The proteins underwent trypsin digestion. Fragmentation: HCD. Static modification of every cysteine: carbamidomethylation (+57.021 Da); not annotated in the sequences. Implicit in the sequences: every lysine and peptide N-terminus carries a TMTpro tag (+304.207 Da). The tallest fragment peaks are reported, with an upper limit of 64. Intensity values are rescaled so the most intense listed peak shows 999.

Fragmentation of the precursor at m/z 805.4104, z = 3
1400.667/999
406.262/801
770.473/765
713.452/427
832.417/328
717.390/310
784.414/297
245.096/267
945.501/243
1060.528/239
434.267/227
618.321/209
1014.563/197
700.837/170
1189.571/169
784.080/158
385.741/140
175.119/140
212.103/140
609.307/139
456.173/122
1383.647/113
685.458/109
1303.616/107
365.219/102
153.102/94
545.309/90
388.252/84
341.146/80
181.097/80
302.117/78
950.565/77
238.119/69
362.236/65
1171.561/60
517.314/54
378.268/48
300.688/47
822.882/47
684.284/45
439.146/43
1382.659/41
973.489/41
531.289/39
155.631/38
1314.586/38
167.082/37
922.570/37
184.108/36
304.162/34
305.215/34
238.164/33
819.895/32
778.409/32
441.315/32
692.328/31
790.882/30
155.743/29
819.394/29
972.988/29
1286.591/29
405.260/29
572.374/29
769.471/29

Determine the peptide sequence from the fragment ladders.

For the precursor at m/z 805.4104 in charge state 3+, the neutral mass is 2413.209 Da.

The y-ion series, read from the C-terminus, with a start of 19.018 (water plus a proton):
y1 175.119: +156.101 = R
y2 304.162: +129.043 = E
y4 531.289: +227.127 = a gap (could be A + R, or L/I + N, or Q + V, in either order)
y5 618.321: +87.032 = S
y6 717.390: +99.069 = V
y7 832.417: +115.027 = D
y8 945.501: +113.084 = L/I
y9 1060.528: +115.027 = D
y10 1189.571: +129.043 = E
y11 1303.616: +114.045 = N
y12 1400.667: +97.051 = P
Delta (MH+ - last y): 1013.55 = an unassigned stretch

b ladder (N-terminus first), start = proton (1.007):
b1 406.262: +405.255 = T with the terminal +304.21
b ion 713.452: +307.190 = an unassigned stretch
b ion 770.473: +57.021 = G
b ion 1014.563: +244.090 = a gap (could be M(+15.99) + P, in either order)

Sequence with mass gaps: T[307.190]G[244.090]PNEDLDVS[227.127]ER. Each L may be isoleucine.

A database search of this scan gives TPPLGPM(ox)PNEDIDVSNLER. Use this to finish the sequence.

- PPL: calculated 307.190, observed 307.190
- PM(ox): calculated 244.088, observed 244.090
- NL: calculated 227.127, observed 227.127
Calculated mass 2413.212 Da; observed 2413.209 Da.

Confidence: confident
Labelled peaks:
| m/z | ion |
|---|---|
| 175.12 | y1 |
| 184.11 | internal-PN-28 |
| 212.10 | internal-PN |
| 245.10 | internal-PM(ox) |
| 302.12 | internal-GPM(ox) |
| 304.16 | y2 |
| 305.22 | cleaved tag |
| 341.15 | internal-PNE |
| 365.22 | internal-PPLG |
| 378.27 | a1 |
| 406.26 | b1 |
| 456.17 | internal-PNED |
| 531.29 | y4 |
| 572.37 | a3 |
| 609.31 | internal-PPLGPM(ox) |
| 618.32 | y5 |
| 684.28 | internal-PNEDID |
| 685.46 | a4 |
| 692.33 | y12-17^2 |
| 700.84 | y12^2 |
| 713.45 | b4 |
| 717.39 | y6 |
| 770.47 | b5 |
| 784.08 | prec-64^3 |
| 784.41 | prec-64^3 iso1 |
| 790.88 | y14-64^2 |
| 822.88 | y14^2 |
| 832.42 | y7 |
| 945.50 | y8 |
| 950.57 | b7-64 |
| 1014.56 | b7 |
| 1060.53 | y9 |
| 1171.56 | y10-18 |
| 1189.57 | y10 |
| 1286.59 | y11-17 |
| 1303.62 | y11 |
| 1382.66 | y12-18 |
| 1383.65 | y12-17 |
| 1400.67 | y12 |